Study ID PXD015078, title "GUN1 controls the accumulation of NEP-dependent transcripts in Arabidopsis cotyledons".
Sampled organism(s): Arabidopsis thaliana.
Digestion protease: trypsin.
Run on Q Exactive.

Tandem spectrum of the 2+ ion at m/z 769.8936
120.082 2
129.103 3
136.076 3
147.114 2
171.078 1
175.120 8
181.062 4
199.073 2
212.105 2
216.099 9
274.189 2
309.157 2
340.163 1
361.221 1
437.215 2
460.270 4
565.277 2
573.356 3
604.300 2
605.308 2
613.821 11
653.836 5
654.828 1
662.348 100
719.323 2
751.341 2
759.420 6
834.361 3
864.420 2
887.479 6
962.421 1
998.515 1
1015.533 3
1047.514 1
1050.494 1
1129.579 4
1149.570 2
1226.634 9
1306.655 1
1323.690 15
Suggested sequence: SQPPNQQGEIWVR
Certainty: confident, 99%
Calculated monoisotopic mass: 1537.7637 Da
Error: +5.8 ppm
Matched intensity: 85%
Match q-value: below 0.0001
Measured neutral mass: 1537.773 Da
Peaks accounted for: 175.120 = y1+; 274.189 = y2+; 460.270 = y3+; 573.356 = y4+; 759.420 = y6+; 887.479 = y7+; 1015.533 = y8+; 1129.579 = y9+; 1226.634 = y10+; 613.821 = y10++; 1323.690 = y11+; 662.348 = y11++; 216.099 = b2+; 998.515 = y8-NH3+; 605.308 = y10-NH3++; 1306.655 = y11-NH3+; 653.836 = y11-NH3++; 199.073 = b2-NH3+; 212.105 = internal-PN; 309.157 = internal-PPN; 340.163 = internal-PNQ; 437.215 = internal-QPPN; 565.277 = internal-PPNQQ